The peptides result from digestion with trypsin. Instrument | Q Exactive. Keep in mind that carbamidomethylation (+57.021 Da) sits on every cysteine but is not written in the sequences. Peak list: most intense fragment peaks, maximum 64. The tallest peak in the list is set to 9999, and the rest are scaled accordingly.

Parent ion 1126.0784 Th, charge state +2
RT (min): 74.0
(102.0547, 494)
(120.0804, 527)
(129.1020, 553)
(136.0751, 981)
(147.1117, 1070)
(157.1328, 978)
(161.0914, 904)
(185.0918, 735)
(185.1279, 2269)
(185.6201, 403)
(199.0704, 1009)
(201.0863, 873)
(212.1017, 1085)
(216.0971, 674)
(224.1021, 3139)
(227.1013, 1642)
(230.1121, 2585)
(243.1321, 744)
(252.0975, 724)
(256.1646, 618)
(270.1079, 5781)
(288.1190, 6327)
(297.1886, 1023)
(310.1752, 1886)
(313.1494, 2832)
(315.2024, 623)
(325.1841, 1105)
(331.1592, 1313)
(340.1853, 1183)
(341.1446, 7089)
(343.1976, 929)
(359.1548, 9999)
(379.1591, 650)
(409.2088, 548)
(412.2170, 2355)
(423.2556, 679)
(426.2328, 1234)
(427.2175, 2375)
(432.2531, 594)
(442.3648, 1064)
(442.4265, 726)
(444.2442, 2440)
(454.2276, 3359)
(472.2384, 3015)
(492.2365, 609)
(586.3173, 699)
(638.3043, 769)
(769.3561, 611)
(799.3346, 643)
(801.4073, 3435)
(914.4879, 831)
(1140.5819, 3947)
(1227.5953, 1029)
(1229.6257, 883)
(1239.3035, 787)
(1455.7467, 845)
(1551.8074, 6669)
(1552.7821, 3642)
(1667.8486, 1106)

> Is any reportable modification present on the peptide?
No, none to report.

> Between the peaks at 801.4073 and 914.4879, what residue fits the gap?
The gap comes to 113.0806. The residue that fits is leucine or isoleucine (L/I), residue mass 113.0841.

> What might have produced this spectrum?
ESAAIIDPGGLSPELSQYLYK
Confidence: very strong

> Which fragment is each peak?
- a1, 102.0547
- y1-H2O, 129.1020
- imm Y, 136.0751
- y1, 147.1117
- internal-AI-CO, 157.1328
- internal-SP, 185.0918
- internal-AI, 185.1279
- b2-H2O, 199.0704
- internal-PGG, 212.1017
- internal-SQ, 216.0971
- internal-PE, 227.1013
- internal-SAA, 230.1121
- internal-EL, 243.1321
- internal-AAI, 256.1646
- b3-H2O, 270.1079
- b3, 288.1190
- y2, 310.1752
- internal-PGGL, 325.1841
- a4, 331.1592
- internal-PEL, 340.1853
- b4-H2O, 341.1446
- internal-SAAI, 343.1976
- b4, 359.1548
- internal-SQY, 379.1591
- internal-PGGLS, 412.2170
- y3, 423.2556
- internal-LSPE, 427.2175
- a5, 444.2442
- b5-H2O, 454.2276
- b5, 472.2384
- y4, 586.3173
- y6, 801.4073
- y7, 914.4879
- y9, 1140.5819
- y10, 1227.5953
- y14, 1551.8074

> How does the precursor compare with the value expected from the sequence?
The error is +0.1 ppm, given a calculated m/z of 1126.0783.